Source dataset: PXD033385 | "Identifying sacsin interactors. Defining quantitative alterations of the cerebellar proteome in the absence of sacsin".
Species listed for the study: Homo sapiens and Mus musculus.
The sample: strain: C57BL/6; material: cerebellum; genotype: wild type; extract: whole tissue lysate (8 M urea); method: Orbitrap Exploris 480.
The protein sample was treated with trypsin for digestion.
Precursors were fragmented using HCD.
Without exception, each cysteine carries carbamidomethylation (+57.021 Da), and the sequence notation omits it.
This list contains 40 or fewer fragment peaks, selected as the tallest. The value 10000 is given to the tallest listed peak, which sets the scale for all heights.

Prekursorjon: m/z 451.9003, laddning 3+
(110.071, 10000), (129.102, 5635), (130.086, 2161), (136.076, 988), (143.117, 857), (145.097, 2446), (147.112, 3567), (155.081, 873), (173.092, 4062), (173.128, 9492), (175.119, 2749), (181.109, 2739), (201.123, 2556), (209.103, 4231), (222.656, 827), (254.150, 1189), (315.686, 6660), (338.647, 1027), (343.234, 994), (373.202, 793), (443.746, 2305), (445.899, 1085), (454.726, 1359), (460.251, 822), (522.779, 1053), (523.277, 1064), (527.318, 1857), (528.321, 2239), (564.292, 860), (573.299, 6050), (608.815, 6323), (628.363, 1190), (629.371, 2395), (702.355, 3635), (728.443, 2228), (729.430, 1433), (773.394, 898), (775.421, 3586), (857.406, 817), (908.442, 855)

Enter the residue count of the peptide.
Number of residues: 12.

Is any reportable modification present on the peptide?
None.

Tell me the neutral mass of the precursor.
With 1.00728 as the proton mass, (m/z − 1.00728) × 3 = 1352.679 Da.

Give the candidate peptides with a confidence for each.
HATGIEDGELRR
Confidence: high, 99%

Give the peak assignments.
175.119 = y1, 222.656 = y3^2, 315.686 = y5^2, 373.202 = y6^2, 522.779 = y9^2, 573.299 = y10^2, 608.815 = y11^2, 209.103 = b2, 857.406 = y7-NH3, 564.292 = y10-H2O^2, 181.109 = a2, 445.899 = precursor-H2O^3, 145.097 = internal AT-CO, 155.081 = internal AT-H2O, 173.092 = internal AT, 110.071 = immonium H, 523.277 = y9^2 isotope